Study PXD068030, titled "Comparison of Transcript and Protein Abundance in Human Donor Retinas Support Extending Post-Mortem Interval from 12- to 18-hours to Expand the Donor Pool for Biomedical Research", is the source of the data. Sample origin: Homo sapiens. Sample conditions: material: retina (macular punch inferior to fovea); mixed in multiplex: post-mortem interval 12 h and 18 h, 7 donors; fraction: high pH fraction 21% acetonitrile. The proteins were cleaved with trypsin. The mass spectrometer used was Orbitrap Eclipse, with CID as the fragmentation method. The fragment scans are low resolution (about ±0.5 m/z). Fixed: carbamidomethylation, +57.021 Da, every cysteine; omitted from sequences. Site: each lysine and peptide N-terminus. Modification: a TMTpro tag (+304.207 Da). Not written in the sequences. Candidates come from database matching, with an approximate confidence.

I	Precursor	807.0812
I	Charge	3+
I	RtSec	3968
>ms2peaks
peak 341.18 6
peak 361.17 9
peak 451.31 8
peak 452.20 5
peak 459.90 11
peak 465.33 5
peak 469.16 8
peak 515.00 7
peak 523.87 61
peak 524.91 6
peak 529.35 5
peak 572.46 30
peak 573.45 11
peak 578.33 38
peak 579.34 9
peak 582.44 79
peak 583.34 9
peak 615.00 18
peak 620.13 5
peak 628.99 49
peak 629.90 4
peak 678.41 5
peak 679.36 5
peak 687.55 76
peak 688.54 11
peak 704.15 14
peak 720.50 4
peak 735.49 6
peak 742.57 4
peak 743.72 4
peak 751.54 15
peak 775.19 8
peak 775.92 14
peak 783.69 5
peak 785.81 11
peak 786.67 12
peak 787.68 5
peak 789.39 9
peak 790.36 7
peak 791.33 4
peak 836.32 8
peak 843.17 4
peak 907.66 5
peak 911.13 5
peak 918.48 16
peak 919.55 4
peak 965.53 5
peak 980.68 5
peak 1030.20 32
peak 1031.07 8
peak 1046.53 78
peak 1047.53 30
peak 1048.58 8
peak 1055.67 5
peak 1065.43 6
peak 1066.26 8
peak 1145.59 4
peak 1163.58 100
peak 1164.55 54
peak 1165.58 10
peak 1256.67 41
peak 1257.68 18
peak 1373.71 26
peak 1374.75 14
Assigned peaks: 361.17 y3 +ADR, 735.49 y6 +FQV, 836.32 y7 +T, 965.53 y8 +E, 1163.58 y10 +PT, 582.44 y10^2, 1373.71 y12 +PI, 687.55 y12^2, 751.54 y13^2 +Q, 465.33 b1 +C, 578.33 b2 +L, 918.48 b5 +PDQ, 459.90 b5^2, 1046.53 b6 +Q, 523.87 b6^2, 572.46 b7^2 +P, 1256.67 b8 +I, 628.99 b8^2, 843.17 b12^2, 980.68 b14^2 +FQ, 1030.20 b15^2 +V, 1145.59 y10-18, 678.41 y12-18^2, 907.66 b13-18^2, 579.34 b2 13C, 919.55 b5 13C, 1047.53 b6 13C, 1164.55 y10 13C, 1257.68 b8 13C, 1374.75 y12 13C
Peptide matches:
* CLPDQQPIPTETFQVADR [99%]
Elemental formula: C99[13C]7H168N26[15N]2O34S
Calculated monoisotopic mass: 2418.2174 Da
Error: +1.8 ppm
Share of listed intensity explained: 76%
Bonds covered: 11 of 17
Species: Homo sapiens
Stretches of unproven order: P3-Q5, P9-T10, F13-Q14, A16-R18